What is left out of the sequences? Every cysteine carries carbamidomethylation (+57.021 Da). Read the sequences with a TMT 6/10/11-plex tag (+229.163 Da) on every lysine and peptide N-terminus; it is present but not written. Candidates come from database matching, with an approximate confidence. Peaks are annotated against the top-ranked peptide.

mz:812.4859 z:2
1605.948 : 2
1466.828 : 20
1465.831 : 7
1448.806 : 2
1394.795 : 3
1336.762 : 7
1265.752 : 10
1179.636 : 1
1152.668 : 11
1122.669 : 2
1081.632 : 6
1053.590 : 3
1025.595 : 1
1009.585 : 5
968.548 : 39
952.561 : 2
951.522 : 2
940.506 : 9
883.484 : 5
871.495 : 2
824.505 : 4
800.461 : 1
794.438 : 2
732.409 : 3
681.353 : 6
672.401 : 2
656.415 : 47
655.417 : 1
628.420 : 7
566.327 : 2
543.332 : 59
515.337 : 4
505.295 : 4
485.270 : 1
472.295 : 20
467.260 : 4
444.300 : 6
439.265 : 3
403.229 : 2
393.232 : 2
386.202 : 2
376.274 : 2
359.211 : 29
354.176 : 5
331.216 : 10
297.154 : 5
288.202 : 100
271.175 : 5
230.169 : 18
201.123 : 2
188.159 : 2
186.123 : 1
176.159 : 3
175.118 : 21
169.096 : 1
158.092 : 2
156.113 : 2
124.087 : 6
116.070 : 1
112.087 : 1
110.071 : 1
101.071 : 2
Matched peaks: 175.118 [y1], 288.202 [y2], 403.229 [y3], 672.401 [y6], 800.461 [y7], 871.495 [y8], 968.548 [y9], 1081.632 [y10], 1152.668 [y11], 1265.752 [y12], 359.211 [b1], 472.295 [b2], 543.332 [b3], 656.415 [b4], 824.505 [b6], 952.561 [b7], 1009.585 [b8], 1122.669 [b9], 1336.762 [b11], 158.092 [y1-NH3], 271.175 [y2-NH3], 386.202 [y3-NH3], 485.270 [y4-NH3], 951.522 [y9-NH3], 331.216 [a1], 444.300 [a2], 515.337 [a3], 628.420 [a4], 169.096 [internal PA], 297.154 [internal PAQ], 354.176 [internal PAQG], 467.260 [internal PAQGI], 566.327 [internal PAQGIV], 101.071 [immonium Q], 112.087 [immonium R-NH3], 230.169 [tag ion]
Likeliest peptide: EIAIPAQGIVDIR [99%]
PTMs: only the fixed ones
Formula: C70[13C]4H127N18[15N]O21
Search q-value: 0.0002
Protein match: Transcriptional activator protein Pur-alpha (NEMVEDRAFT_v1g52380, A7S9M7)
Position in protein: 123-135
Precursor neutral mass: 1622.957 Da
Order not shown by the fragments: none

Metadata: The sample was taken from Nematostella vectensis. Conditions of this sample: material: decellularized mesoglea (extracellular matrix). The peptides result from digestion with trypsin. Instrument | Q Exactive.